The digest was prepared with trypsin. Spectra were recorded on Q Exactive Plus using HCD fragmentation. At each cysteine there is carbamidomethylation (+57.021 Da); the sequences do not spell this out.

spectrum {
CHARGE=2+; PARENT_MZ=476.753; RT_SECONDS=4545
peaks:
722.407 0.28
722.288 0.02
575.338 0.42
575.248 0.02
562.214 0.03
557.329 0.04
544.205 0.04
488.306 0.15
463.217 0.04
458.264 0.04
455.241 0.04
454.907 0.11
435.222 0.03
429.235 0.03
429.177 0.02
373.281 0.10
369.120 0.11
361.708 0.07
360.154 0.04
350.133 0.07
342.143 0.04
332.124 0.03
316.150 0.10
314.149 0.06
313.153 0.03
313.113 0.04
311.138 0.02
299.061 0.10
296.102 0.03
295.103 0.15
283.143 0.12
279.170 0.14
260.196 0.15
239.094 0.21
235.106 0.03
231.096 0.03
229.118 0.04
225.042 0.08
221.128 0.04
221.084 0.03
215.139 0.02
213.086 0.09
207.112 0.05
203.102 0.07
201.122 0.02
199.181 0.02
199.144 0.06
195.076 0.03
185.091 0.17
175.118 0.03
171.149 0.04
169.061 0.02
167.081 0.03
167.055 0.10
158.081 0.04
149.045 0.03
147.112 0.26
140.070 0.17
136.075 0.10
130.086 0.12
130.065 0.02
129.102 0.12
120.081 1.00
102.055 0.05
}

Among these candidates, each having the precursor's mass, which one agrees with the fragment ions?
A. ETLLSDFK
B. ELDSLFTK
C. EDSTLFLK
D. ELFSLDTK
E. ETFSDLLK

Candidate E. Matched b and y ions: 4 for A, 1 for B, 2 for C, 1 for D and 8 for E.

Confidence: near certain, 99%
Assigned peaks: a1 (102.06), imm F (120.08), y1-H2O (129.10), y1-NH3 (130.09), y1 (147.11), int. DL-CO (201.12), a2 (203.10), int. FS-CO (207.11), b2-H2O (213.09), int. DL (229.12), b2 (231.10), int. FS (235.11), y2 (260.20), y5-H2O^2 (279.17), int. SDL (316.15), int. FSD-H2O (332.12), int. FSD (350.13), b3-H2O (360.15), y6^2 (361.71), y3 (373.28), int. SDLL (429.24), int. FSDL (463.22), y4 (488.31), y5-H2O (557.33), b5-H2O (562.21), y5 (575.34), y6 (722.41)